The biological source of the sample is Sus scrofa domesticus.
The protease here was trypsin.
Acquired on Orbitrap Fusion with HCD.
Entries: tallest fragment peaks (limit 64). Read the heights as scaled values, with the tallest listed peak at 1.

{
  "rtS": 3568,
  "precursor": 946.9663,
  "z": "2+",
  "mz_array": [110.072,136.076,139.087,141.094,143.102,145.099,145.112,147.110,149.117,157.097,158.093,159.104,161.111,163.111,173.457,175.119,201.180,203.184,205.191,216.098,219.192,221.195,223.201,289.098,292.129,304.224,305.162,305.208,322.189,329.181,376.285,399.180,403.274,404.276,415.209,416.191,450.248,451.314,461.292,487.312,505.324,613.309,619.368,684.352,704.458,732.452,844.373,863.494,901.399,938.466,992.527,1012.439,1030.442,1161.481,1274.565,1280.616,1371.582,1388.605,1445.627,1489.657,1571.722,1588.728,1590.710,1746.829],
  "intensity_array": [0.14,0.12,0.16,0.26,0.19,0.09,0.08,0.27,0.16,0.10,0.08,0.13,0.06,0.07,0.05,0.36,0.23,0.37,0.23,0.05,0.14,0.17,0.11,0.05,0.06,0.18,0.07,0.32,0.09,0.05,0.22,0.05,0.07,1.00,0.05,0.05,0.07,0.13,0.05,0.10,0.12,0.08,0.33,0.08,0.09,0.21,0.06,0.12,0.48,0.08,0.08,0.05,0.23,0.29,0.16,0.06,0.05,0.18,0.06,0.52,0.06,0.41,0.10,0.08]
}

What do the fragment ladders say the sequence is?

In neutral form, the 2+ precursor at m/z 946.9663 has a mass of 1891.918 Da.

Beginning at water plus a proton (19.018), read the y ions from the C-terminus:
y1 175.119: +156.101 = R
y2 322.189: +147.070 = F
y3 450.248: +128.059 = Q
y4 613.309: +163.061 = Y
y5 684.352: +71.043 = A
y6 844.373: +160.021 = C(+57.02)
y7 901.399: +57.026 = G
y8 1030.442: +129.043 = E
y9 1161.481: +131.039 = M
y10 1274.565: +113.084 = L/I
y11 1388.605: +114.040 = N
y12 1489.657: +101.052 = T
MH+ minus the last y ion: 403.27 = V with the terminal +304.21

b series, N-terminal end first, starting from the mass of a proton (1.007):
b1 404.276: +403.269 = V with the terminal +304.21
b2 505.324: +101.048 = T
b3 619.368: +114.044 = N
b4 732.452: +113.084 = L/I
b5 863.494: +131.042 = M
b6 992.527: +129.033 = E
b ion 1280.616: +288.089 = a gap that fits C(+57.02) + Q (order open)
b ion 1571.722: +291.106 = a gap that fits Q + Y (order open)
From the last b ion up to MH+ less water: 303.19 = a gap, left open

The matching peptide is [iTRAQ8plex]-VTNLMEGC[Carbamidomethyl]AYQFR; 1891.923 Da is its calculated mass. Caveat: nothing in these steps tells L from I.

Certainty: high, 99%
Fragment assignments: 404.276: b1+ | 1489.657: y12+ | 901.399: y7+ | 175.119: y1+ | 619.368: b3+ | 1161.481: y9+ | 1030.442: y8+ | 376.285: a1+ | 732.452: b4+ | 1388.605: y11+ | 1274.565: y10+ | 136.076: immonium Y | 505.324: b2+ | 863.494: b5+ | 487.312: b2-H2O+ | 704.458: a4+ | 322.189: y2+ | 158.093: y1-NH3+ | 684.352: y5+ | 613.309: y4+ | 938.466: p-NH3++ | 992.527: b6+ | 450.248: y3+ | 305.162: y2-NH3+ | 1571.722: b11+ | 292.129: internal YQ | 844.373: y6+ | 1280.616: b9+ | 289.098: internal GC[Carbamidomethyl]A | 329.181: internal TNL | 216.098: internal TN | 1012.439: y8-H2O+ | 1371.582: y11-NH3+